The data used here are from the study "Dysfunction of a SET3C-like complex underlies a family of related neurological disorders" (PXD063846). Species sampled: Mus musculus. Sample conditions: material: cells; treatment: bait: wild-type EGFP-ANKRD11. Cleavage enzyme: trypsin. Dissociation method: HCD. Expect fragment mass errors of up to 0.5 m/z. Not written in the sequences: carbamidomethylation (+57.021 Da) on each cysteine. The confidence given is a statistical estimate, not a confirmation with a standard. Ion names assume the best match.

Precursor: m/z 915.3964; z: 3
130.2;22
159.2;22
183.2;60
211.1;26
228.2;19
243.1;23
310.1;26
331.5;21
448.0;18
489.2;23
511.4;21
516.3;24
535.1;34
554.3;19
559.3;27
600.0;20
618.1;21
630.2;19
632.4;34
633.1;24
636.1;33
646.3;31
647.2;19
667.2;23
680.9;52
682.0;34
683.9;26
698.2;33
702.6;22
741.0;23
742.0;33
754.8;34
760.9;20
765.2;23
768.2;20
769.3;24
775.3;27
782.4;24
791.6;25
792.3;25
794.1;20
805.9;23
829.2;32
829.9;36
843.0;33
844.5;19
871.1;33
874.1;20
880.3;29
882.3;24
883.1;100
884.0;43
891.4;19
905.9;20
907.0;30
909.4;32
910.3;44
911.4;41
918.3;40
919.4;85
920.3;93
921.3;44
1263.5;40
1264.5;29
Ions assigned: 448.0 (y4) | 535.1 (y5) | 698.2 (y6) | 829.2 (y7) | 805.9 (y14(2+)) | 646.3 (b6) | 775.3 (b7) | 1263.5 (b11) | 632.4 (b11(2+)) | 680.9 (b12(2+)) | 683.9 (y12-H2O(2+)) | 1264.5 (b11 iso1)
Putative IDs:
1. RGTSLMEDDEEPIVEDVMM(+31.99)SSEGR - very weak
2. RGTSLMEDDEEPIVEDVM(+31.99)MSSEGR - very weak